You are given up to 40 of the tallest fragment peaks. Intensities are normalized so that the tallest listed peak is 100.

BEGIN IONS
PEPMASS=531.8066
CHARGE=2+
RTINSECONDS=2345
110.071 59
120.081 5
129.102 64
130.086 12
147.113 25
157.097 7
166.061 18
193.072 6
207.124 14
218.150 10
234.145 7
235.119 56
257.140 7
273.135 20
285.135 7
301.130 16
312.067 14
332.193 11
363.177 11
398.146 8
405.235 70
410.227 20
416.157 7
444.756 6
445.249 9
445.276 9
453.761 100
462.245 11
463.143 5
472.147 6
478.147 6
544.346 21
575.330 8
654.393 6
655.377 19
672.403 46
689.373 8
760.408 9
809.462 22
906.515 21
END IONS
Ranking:
1. GVPHQVLNAK | 99%
Mods: none
Calculated monoisotopic mass: 1061.5982 Da
Intensity explained: 78%
Bond coverage: 8 of 9
Source protein: Protein translocase subunit SecA (secA, A0A857DLM9)
Residues: 452-461
Protein's organism: Dehalobacter restrictus
Observed mass: 1061.599 Da
Peak assignments:
110.071,imm H
129.102,a2
130.086,y1-NH3
147.113,y1
157.097,b2
207.124,internal PH-CO
218.150,y2
235.119,internal PH
332.193,y3
363.177,internal PHQ
405.235,y7++
445.249,y8-NH3++
445.276,y4
453.761,y8++
462.245,internal VPHQ
544.346,y5
575.330,internal PHQVL
655.377,y6-NH3
672.403,y6
689.373,internal PHQVLN
809.462,y7
906.515,y8

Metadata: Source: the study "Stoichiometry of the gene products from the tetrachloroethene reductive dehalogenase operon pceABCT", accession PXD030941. The sample was taken from Dehalobacter restrictus. Digestion: trypsin. Recorded with HCD fragmentation (instrument: Orbitrap Exploris 480).